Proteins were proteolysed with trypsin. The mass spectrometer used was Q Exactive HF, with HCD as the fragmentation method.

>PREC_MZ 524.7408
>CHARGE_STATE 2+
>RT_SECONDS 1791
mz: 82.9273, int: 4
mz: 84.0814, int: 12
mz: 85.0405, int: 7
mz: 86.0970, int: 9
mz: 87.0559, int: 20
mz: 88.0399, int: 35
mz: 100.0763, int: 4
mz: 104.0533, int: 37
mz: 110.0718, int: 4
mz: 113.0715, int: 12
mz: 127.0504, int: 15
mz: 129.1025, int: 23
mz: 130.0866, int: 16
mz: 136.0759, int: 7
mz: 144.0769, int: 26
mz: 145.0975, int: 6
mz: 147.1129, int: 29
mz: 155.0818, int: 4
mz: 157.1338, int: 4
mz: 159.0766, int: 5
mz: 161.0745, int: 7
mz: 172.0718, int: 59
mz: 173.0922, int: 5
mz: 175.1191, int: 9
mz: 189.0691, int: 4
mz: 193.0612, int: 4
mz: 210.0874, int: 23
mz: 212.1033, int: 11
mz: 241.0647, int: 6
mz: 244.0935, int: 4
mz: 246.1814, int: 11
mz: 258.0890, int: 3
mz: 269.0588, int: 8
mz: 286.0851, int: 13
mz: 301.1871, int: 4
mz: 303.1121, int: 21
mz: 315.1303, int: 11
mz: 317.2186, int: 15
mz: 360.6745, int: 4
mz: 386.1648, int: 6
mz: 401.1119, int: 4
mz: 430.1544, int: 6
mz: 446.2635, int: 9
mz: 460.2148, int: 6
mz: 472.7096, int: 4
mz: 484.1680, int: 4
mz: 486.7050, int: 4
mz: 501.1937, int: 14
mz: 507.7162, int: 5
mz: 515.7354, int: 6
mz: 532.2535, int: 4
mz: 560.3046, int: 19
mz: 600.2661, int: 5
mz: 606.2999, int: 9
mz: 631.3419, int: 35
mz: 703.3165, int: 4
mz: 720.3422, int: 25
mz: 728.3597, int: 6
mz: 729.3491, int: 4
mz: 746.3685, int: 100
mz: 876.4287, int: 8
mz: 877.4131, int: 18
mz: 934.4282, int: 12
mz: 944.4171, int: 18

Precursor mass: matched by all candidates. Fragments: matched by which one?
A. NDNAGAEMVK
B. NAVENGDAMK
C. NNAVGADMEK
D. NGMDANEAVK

D. Count of matched b and y ions: 3 for A, 2 for B, 2 for C and 11 for D.

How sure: confident, 99%
Peak labels: 84.08 immonium K-17 | 87.06 a1 | 88.04 immonium D | 104.05 immonium M | 129.10 y1-18 | 130.09 y1-17 | 144.08 a2 | 147.11 y1 | 161.07 internal GM-28 | 172.07 b2 | 189.07 internal GM | 244.09 internal NE | 246.18 y2 | 286.09 b3-17 | 303.11 b3 | 315.13 internal ANE | 317.22 y3 | 386.16 internal ANEA | 401.11 b4-17 | 430.15 internal DANE | 446.26 y4 | 515.74 p-18^2 | 560.30 y5 | 631.34 y6 | 728.36 y7-18 | 729.35 y7-17 | 746.37 y7 | 877.41 y8 | 934.43 y9